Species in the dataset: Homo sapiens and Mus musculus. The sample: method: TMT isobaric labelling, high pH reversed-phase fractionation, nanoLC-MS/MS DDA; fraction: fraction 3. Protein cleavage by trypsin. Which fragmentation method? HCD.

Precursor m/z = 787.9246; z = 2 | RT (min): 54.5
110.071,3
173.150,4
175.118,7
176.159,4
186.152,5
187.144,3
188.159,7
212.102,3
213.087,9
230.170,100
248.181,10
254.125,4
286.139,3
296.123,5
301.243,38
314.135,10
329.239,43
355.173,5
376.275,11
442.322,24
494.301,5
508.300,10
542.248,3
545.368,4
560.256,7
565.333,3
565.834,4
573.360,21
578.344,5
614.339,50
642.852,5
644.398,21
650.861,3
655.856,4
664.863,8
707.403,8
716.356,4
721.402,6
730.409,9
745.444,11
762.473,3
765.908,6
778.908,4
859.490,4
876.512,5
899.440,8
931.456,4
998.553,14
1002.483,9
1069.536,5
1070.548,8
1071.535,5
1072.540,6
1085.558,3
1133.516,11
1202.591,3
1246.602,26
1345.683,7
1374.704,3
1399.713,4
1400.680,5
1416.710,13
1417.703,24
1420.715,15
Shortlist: {"[TMT6plex]-VLMATNRPDTLD": "99%"}
Monoisotopic mass: 1573.8337 Da; Backbone bonds with an ion: 10 of 11; Specificity: one end was not made by the enzyme; Residues whose order the peaks leave open: P8-D9
Marked peaks:
213.087 internal-PD
230.170 tag ion
296.123 internal-PDT-H2O
301.243 a1
314.135 internal-PDT
329.239 b1
442.322 b2
508.300 b7^2+
542.248 y5-H2O
545.368 a3
560.256 y5
573.360 b3
614.339 b9^2+
644.398 b4
655.856 b10-H2O^2+
664.863 b10^2+
716.356 y6
721.402 b11^2+
745.444 b5
778.908 p-H2O^2+
859.490 b6
931.456 y8
998.553 b7-NH3
1002.483 y9
1133.516 y10
1246.602 y11